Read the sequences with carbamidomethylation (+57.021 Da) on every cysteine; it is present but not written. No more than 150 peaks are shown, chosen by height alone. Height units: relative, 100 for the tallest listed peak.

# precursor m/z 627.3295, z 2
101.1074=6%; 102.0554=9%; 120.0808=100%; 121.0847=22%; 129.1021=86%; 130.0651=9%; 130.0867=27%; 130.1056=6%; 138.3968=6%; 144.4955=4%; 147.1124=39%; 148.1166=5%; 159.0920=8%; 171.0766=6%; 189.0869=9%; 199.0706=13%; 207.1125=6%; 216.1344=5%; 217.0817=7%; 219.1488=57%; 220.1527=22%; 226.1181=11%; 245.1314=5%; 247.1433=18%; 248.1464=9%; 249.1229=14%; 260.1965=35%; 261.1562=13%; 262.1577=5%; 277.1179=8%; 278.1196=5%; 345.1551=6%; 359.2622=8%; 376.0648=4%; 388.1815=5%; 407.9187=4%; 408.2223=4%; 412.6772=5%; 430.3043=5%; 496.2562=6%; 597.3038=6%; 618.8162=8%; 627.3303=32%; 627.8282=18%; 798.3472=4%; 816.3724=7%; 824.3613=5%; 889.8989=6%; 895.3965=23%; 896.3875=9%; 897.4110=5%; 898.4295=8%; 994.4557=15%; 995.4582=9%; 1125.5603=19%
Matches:
  KGSDYSWAVLK: 99%
PTMs: none | Calculated mass: 1252.6452 Da | Precursor error: -0.6 ppm | Protein: Nephrocystin 3-like N-terminal domain-containing protein (ASPBRDRAFT_162737, A0A1L9U5M6) | Protein positions: 1121-1131 | Neutral mass: 1252.644 Da | Stretches of unproven order: G2-D4, Y5-W7
Ions assigned:
| m/z | ion |
|---|---|
| 101.11 | a1 |
| 129.10 | y1-H2O |
| 130.09 | y1-NH3 |
| 130.11 | y1-H2O isotope |
| 147.11 | y1 |
| 148.12 | y1 isotope |
| 159.09 | imm W |
| 260.20 | y2 |
| 345.16 | int(SWA) |
| 359.26 | y3 |
| 388.18 | b4 |
| 412.68 | b7^2+ |
| 430.30 | y4 |
| 618.82 | precursor-NH3^2+ |
| 627.33 | precursor^2+ |
| 627.83 | precursor^2+ isotope |
| 824.36 | b7 |
| 895.40 | b8 |
| 994.46 | b9 |
| 995.46 | b9 isotope |
| 1125.56 | y10 |

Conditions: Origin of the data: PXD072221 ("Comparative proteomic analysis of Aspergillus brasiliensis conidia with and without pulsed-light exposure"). Sample origin: Aspergillus brasiliensis CBS 101740. Digestion protease: trypsin. The instrument was Q Exactive HF.